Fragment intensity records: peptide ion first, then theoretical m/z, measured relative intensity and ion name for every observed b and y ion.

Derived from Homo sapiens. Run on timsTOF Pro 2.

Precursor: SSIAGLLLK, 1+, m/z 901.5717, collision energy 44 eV
359.1925 49 <b4>
373.2809 59 <y3>
416.2140 65 <b5>
529.2980 62 <b6>
543.3865 100 <y5>
614.4236 46 <y6>
642.3821 87 <b7>
727.5076 45 <y7>
755.4662 48 <b8>

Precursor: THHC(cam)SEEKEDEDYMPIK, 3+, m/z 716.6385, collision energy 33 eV
357.2496 100 <y3>
376.6427 86 <b6++>
505.2114 65 <b8++>
569.7327 47 <b9++>
623.2355 38 <b5>
627.2462 62 <b10++>
651.3535 22 <y5>
691.7675 61 <b11++>
763.3400 73 <y12++>
766.3804 78 <y6>
830.8126 62 <b13++>
881.3206 40 <b7>
886.8713 50 <y14++>
895.4230 55 <y7>
955.4008 49 <y15++>
1139.4926 35 <y9>

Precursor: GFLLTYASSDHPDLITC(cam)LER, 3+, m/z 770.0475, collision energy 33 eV
318.1812 69 <b3>
627.3190 10 <y10++>
766.4134 45 <b7>
791.4080 16 <y6>
807.3831 100 <y14++>
888.9147 70 <y15++>
939.4385 25 <y16++>
940.4775 5 <b9>
995.9806 53 <y17++>
1052.5226 45 <y18++>
1116.5718 36 <y9>

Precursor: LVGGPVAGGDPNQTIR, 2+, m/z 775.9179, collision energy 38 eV
288.2030 9 <y2>
327.2027 26 <b4>
389.2507 17 <y3>
424.2554 17 <b5>
523.3239 17 <b6>
594.3610 17 <b7>
651.3824 16 <b8>
708.4039 22 <b9>
728.4050 100 <y6>
843.4319 10 <y7>
900.4534 25 <y8>
957.4749 15 <y9>
1028.5120 30 <y10>
1127.5803 14 <y11>
1224.6332 2 <y12>

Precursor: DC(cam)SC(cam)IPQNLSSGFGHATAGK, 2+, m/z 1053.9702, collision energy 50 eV
447.2562 90 <y5>
523.1276 83 <b4>
636.2116 57 <b5>
788.4050 70 <y8>
845.4265 70 <y9>
932.4584 100 <y10>
975.3659 11 <b8>
1019.4905 78 <y11>
1132.5746 23 <y12>
1471.7288 72 <y15>

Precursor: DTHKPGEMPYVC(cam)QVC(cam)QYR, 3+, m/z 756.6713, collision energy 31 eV
448.7002 50 <b8++>
466.2408 48 <y3>
482.2358 57 <b4>
578.7582 5 <b10++>
626.2715 100 <y4>
628.2924 65 <b11++>
725.3399 44 <y5>
765.3526 28 <b7>
821.8713 88 <b14++>
853.3985 38 <y6>
896.3931 33 <b8>
1013.4291 49 <y7>
1112.4976 8 <y8>
1156.5092 80 <b10>
1255.5776 46 <b11>

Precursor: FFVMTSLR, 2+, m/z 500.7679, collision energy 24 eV
288.2030 25 <y2>
295.1441 28 <b2>
375.2350 14 <y3>
394.2125 9 <b3>
476.2827 33 <y4>
525.2530 21 <b4>
607.3232 59 <y5>
706.3916 100 <y6>
853.4600 26 <y7>

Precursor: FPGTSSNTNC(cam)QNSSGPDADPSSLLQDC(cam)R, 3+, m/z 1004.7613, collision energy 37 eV
538.2637 72 <y9++>
578.2351 34 <y4>
691.3046 43 <b7>
737.3356 62 <y13++>
804.4033 41 <y6>
809.3623 100 <y15++>
891.4353 16 <y7>
1075.5200 34 <y9>
1190.5470 54 <y10>
1218.5111 66 <y22++>
1308.5273 34 <b12>
1482.5914 48 <b14>
1530.6853 43 <y14>